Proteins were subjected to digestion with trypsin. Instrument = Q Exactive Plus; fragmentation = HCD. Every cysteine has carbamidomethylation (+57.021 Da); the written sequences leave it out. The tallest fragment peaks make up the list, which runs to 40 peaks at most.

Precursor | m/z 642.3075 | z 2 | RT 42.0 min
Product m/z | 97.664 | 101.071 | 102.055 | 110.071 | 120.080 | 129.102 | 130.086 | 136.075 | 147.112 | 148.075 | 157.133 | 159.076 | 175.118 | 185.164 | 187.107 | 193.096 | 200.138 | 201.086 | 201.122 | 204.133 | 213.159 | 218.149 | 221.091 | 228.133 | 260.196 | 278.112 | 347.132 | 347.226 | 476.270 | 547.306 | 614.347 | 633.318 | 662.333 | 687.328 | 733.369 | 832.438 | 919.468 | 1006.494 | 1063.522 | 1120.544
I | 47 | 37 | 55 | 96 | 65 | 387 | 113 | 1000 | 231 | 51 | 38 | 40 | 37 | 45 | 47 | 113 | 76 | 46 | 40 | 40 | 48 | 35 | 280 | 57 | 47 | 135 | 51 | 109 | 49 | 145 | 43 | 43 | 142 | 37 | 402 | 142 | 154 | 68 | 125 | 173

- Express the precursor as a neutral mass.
  The neutral mass is 1282.600 Da, from (m/z − 1.00728) × 2.

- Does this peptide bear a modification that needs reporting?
  None.

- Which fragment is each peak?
  - y1, 147.112
- y2, 260.196
- y3, 347.226
- y4, 476.270
- y5, 547.306
- y6, 662.333
- y7, 733.369
- y8, 832.438
- y9, 919.468
- y10, 1006.494
- y11, 1063.522
- y12, 1120.544
- b2, 221.091
- b3, 278.112
- y1-18, 129.102
- y1-17, 130.086
- b4-18, 347.132
- a2, 193.096
- SV internal, 187.107
- AE internal, 201.086
- SI internal, 201.122
- immonium E, 102.055
- immonium Y, 136.075

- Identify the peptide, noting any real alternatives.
  YGGSSVADAESIK
Match confidence: 99%

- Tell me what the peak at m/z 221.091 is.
  Ion b2 is the peak at m/z 221.091: the first 2 residues (YG), charge 1+.